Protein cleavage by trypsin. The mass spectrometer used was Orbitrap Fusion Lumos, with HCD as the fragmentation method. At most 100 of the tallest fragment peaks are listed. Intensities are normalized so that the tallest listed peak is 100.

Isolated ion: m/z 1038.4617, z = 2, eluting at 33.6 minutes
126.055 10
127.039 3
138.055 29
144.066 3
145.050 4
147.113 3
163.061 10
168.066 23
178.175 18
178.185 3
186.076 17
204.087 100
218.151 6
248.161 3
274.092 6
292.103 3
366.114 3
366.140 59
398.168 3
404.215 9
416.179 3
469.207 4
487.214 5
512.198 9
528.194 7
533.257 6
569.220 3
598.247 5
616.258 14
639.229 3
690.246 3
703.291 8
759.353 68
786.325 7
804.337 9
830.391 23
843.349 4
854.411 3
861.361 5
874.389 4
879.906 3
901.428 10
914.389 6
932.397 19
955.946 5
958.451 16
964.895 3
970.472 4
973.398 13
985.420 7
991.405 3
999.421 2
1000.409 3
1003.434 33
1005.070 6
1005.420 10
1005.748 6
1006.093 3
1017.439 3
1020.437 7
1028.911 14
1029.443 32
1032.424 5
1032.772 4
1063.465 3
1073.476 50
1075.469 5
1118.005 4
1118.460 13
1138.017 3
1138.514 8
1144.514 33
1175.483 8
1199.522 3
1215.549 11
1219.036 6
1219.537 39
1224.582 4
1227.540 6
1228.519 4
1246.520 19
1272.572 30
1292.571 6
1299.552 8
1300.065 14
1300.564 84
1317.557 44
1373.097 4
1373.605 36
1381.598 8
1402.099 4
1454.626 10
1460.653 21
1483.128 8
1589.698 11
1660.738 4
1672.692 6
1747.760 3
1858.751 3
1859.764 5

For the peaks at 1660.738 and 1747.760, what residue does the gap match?
A difference of 87.022 is observed; it matches serine (S), residue mass 87.032.

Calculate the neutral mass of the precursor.
That works out to 2074.909 Da: (m/z − 1.00728) × 2.

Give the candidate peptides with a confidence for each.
{"AGEASAESTGAADGAAPEEGEAK": "99%"}

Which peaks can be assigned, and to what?
759.353 → y7
1073.476 → y11
1317.557 → b16
1144.514 → y12
1003.434 → b12
1029.443 → p-H2O²⁺
1272.572 → y14
830.391 → y8
1460.653 → y16
932.397 → b11
1246.520 → b15
958.451 → y10
616.258 → b7
1118.460 → b13
1215.549 → y13
1589.698 → y17
901.428 → y9
804.337 → b9
404.215 → y4
1175.483 → b14
703.291 → b8
1299.552 → b16-H2O
985.420 → b12-H2O
786.325 → b9-H2O
914.389 → b11-H2O
533.257 → y5
218.151 → y2
1672.692 → b19
861.361 → b10
487.214 → b6
1859.764 → b21+i
598.247 → b7-H2O
469.207 → b6-H2O
1228.519 → b15-H2O
874.389 → y19²⁺
1660.738 → y18
843.349 → b10-H2O
1747.760 → y19
1858.751 → b21
147.113 → y1
416.179 → b5
398.168 → b5-H2O

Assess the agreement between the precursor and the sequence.
Expected m/z 1038.4536; deviation +7.8 ppm.